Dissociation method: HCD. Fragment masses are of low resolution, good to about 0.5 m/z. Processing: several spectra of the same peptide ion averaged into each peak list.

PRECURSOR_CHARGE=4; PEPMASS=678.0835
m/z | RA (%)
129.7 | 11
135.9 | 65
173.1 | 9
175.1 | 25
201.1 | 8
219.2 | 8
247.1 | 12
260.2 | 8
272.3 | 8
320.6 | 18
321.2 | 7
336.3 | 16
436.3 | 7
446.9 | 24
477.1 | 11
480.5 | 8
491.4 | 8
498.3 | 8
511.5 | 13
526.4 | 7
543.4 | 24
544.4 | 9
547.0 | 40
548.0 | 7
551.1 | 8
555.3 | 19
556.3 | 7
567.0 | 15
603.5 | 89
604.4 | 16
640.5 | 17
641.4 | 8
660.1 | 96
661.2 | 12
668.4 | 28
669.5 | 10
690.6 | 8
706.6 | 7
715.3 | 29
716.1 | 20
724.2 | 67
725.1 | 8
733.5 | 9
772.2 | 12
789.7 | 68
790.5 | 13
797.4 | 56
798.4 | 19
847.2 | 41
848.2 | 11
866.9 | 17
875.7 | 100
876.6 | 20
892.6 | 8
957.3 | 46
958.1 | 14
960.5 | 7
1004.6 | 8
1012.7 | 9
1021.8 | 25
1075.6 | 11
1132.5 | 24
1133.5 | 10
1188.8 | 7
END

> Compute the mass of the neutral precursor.
Multiplying (m/z − 1.00728) by 4 gives a neutral mass of 2708.305 Da.

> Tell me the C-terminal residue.
Arginine, R.

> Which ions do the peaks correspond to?
y1 +R at 175.1, y4 +VLR at 543.4, y4++ at 272.3, y7 +AYD at 892.6, y7++ at 446.9, y8++ +E at 511.5, y9++ +A at 547.0, y10++ +I at 603.5, y11++ +L at 660.1, y12++ +Q at 724.2, y13++ +M at 789.7, y14++ +D at 847.2, y15++ +G at 875.7, y16++ +Y at 957.3, y17++ +E at 1021.8, b2 +M[+15.9949]V at 247.1, b4 +HN at 498.3, b5 +G at 555.3, b6 +I at 668.4, b7 +E at 797.4, b8 +Y at 960.5, b10 +GD at 1132.5, b10++ at 567.0, y4-NH3 at 526.4, y8-NH3 at 1004.6, y10-NH3 at 1188.8, y17-H2O++ at 1012.7, a2 at 219.2, y5-H2O or a6 at 640.5, y9-NH3 or b19-NH3++ at 1075.6, y4 iso1 at 544.4, b5 iso1 at 556.3, b6 iso1 at 669.5, b7 iso1 at 798.4

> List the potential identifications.
M[+15.9949]VHNGIEYGDMQLIAEAYDVLRR (confidence 99%)

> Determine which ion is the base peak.
The m/z 875.7 peak is y15++, meaning the last 15 residues (GDMQLIAEAYDVLRR), charge 2+.

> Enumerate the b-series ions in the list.
b2, b4, b5, b6, b7, b8 and b10.